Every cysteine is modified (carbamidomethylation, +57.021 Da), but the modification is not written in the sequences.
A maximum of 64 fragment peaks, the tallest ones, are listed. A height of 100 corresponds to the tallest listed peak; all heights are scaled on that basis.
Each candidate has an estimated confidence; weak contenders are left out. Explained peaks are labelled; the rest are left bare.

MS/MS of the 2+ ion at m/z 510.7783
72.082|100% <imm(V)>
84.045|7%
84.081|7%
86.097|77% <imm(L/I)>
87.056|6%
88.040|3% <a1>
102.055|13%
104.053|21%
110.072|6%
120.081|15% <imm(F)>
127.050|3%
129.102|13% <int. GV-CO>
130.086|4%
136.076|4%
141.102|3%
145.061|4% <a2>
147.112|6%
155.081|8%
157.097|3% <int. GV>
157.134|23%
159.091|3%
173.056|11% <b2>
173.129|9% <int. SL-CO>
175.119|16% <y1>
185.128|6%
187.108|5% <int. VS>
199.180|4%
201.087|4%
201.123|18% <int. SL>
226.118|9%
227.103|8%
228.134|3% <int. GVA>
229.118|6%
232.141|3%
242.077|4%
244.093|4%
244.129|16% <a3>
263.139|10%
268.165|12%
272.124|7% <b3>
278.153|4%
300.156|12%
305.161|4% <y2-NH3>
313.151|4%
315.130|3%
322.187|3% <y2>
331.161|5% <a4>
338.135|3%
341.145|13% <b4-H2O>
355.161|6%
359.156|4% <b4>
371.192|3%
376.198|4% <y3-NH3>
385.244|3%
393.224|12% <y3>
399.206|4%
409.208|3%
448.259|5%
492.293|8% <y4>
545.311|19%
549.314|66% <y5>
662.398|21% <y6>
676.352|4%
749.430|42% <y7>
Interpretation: N(deam)GVSLGVAFR (firm, 99%)
Modified residues: deamidation on N1
Molecular formula: C45H73N13O14
Calculated monoisotopic mass: 1019.5400 Da
Precursor mass error: +2.0 ppm
Explained intensity: 65%
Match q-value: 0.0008
Taxon: Dicentrarchus labrax
Order not shown by the fragments: N1-G2

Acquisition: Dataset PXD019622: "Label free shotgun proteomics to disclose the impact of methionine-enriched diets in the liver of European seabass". Organism of origin: Dicentrarchus labrax. Experimental condition: material: liver; time: 85 days of feeding. Proteins were subjected to digestion with trypsin. The instrument in this experiment was Q Exactive.